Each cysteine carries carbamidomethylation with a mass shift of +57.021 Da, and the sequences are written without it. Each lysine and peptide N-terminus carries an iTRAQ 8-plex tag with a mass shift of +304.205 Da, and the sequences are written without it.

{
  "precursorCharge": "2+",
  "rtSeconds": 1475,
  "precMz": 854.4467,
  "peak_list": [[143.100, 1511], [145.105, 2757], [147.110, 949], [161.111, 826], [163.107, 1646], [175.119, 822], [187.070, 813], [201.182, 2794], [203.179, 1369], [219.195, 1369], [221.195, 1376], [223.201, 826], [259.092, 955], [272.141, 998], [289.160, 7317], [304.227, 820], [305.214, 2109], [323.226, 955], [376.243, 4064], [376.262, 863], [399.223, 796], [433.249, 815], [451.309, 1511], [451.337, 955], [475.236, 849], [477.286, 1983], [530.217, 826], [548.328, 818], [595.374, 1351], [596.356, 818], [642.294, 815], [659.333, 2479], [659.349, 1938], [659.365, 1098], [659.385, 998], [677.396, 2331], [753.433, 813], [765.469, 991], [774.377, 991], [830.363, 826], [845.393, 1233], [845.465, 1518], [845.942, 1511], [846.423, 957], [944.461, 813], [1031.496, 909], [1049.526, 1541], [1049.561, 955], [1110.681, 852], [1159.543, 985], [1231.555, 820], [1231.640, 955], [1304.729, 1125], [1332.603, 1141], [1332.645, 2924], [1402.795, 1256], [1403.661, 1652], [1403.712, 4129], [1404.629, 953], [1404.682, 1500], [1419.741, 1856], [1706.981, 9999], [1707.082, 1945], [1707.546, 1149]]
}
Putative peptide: ATAESVADAIADNR
Confidence: firm, 99%
Mods: only the fixed ones | Calculated mass: 1706.8742 Da | Bond coverage: 10 of 13 | Measured neutral mass: 1706.879 Da | Order taken from the database: A9-D12
Fragment matches:
y(2): 289.160
b(1): 376.243
y(13): 1332.645
b(2): 477.286
y(6): 659.349
b(12): 1419.741
b(8): 1049.526
b(6)-H2O: 845.465
precursor-NH3++: 845.942
y(8): 845.393
b(4)-H2O: 659.365
y(2)-NH3: 272.141
y(7): 774.377
y(10): 1031.496
y(1): 175.119
b(3): 548.328
y(9): 944.461

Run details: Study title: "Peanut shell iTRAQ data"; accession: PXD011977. Organism of origin: Arachis hypogaea. Recorded for this sample: run type: fraction series; material: shell; extract: high-pH reversed-phase peptide fraction; itraq channels: mixed treatment conditions. Enzyme used for proteolysis: trypsin. Instrument: TripleTOF 5600.